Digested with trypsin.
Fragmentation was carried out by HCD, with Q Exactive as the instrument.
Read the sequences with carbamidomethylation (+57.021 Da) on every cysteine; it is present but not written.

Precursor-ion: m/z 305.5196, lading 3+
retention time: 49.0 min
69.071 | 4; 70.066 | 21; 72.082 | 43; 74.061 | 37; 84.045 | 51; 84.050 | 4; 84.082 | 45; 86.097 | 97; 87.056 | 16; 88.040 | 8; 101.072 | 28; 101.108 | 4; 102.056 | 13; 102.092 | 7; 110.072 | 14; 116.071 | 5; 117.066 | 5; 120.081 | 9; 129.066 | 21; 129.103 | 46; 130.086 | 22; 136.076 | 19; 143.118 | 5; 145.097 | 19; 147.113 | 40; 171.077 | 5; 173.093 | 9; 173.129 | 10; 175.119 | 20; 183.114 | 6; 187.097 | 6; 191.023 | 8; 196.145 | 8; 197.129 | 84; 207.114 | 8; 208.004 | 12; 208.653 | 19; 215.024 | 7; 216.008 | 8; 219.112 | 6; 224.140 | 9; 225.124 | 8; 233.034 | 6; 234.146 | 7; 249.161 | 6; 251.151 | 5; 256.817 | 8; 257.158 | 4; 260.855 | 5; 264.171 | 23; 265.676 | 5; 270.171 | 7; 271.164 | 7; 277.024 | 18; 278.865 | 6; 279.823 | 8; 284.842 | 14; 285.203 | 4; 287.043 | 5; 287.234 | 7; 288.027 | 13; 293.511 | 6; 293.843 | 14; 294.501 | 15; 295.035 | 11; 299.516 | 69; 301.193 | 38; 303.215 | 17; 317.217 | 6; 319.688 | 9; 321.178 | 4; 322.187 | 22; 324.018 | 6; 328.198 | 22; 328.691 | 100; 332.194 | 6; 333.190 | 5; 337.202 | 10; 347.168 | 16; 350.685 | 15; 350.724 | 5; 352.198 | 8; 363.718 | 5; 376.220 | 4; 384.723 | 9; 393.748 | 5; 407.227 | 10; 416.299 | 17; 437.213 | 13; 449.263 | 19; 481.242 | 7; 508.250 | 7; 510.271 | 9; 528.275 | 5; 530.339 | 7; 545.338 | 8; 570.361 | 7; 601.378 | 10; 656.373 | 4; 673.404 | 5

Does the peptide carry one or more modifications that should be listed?
The answer is no.

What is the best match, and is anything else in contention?
#1 QIQELRK | high

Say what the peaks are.
147.113 -> y1; 74.061 -> y1^2; 303.215 -> y2; 416.299 -> y3; 208.653 -> y3^2; 545.338 -> y4; 673.404 -> y5; 337.202 -> y5^2; 393.748 -> y6^2; 384.723 -> b6^2; 129.103 -> y1-18; 130.086 -> y1-17; 285.203 -> y2-18; 264.171 -> y4-18^2; 656.373 -> y5-17; 328.198 -> y5-18^2; 328.691 -> y5-17^2; 224.140 -> b2-18; 225.124 -> b2-17; 352.198 -> b3-18; 481.242 -> b4-18; 101.072 -> a1; 299.516 -> precursor-18^3; 84.045 -> E-18 immonium; 84.082 -> K-17 immonium; 86.097 -> L/I immonium; 101.108 -> K immonium; 102.056 -> E immonium

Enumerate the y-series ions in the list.
y1, y2, y3, y4, y5 and y6.